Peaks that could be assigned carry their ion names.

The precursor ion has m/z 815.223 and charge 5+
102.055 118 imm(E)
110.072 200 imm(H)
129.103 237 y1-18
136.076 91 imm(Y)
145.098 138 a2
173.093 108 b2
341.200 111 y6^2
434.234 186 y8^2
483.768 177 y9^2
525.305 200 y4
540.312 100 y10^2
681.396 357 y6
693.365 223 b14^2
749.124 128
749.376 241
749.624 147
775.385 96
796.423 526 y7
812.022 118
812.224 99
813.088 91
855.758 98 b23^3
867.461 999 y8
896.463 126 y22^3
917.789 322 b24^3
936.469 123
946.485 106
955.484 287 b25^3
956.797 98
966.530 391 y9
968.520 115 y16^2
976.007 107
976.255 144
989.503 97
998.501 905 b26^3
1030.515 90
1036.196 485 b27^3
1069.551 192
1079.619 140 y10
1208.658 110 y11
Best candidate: TANGYKVTVGSVAHPMEEKHWIEWIELVADGVSYKK
Chance of being right: 0.90
Mods: none | Molecular formula: C186H283N47O54S | Share of listed intensity explained: 78% | Protein: Desulfoferrodoxin (dfx, P20418) | Taxon: Nitratidesulfovibrio vulgaris | Residues the ladder does not order: T1-A2, N3-H14, P15-H20, W21-E23, G31-V32, S33-K36

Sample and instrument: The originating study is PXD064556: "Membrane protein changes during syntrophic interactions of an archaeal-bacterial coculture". Organisms in this study: Nitratidesulfovibrio vulgaris str. Hildenborough and Methanococcus maripaludis S2. Sample details: material: whole cells; medium: CCMA medium, anaerobic, 37 °C; time: stationary phase. The protease here was trypsin. The measurements used Orbitrap Exploris 480 as the mass spectrometer and HCD for fragmentation.